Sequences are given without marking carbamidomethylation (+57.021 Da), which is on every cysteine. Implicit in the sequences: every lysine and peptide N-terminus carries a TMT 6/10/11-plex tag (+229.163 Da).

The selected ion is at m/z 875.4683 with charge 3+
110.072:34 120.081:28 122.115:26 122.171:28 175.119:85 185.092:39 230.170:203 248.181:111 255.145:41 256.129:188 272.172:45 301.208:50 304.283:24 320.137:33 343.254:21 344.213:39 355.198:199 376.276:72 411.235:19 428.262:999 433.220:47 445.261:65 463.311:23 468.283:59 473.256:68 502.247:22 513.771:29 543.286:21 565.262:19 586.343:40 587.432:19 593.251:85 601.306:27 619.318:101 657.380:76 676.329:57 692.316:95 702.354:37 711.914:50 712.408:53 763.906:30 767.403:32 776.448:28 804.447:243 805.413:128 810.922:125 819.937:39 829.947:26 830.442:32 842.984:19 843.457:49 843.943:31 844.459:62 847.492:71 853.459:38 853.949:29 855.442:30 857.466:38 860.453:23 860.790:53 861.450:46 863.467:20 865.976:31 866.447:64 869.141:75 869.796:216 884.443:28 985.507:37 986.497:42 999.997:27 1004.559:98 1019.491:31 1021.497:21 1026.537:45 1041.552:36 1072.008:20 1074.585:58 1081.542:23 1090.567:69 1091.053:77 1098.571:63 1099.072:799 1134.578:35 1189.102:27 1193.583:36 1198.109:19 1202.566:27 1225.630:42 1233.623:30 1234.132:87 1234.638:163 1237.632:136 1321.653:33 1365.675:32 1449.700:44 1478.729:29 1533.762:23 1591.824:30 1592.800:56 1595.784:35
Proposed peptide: KACADATLSQITNNIDPVGR and a sodium ion in place of a proton (+21.982 Da), position not fixed by the fragments (prob. 40%)
Precursor neutral mass: 2623.383 Da
Peaks accounted for:
175.119  y1
230.170  tag ion
411.235  y4-NH3
428.262  y4
445.261  b4(2+)
513.771  b5(2+)
543.286  y5
587.432  b1
763.906  b10(2+)
866.447  y8-H2O
869.796  precursor-NH3(3+)
884.443  y8
985.507  y9
1019.491  y19(2+)
1026.537  b5
1041.552  b15(2+)
1081.542  y10-NH3
1090.567  b16-NH3(2+)
1098.571  y10
1099.072  b16(2+)
1225.630  b19(2+)

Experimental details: Origin (species): Rattus norvegicus. The sample: material: adenohypophysis; multiplexed conditions: negative control and GnRH (gonadorelin) treated. The enzyme used for digestion was trypsin. The instrument in this experiment was Q Exactive HF; ions were fragmented by HCD.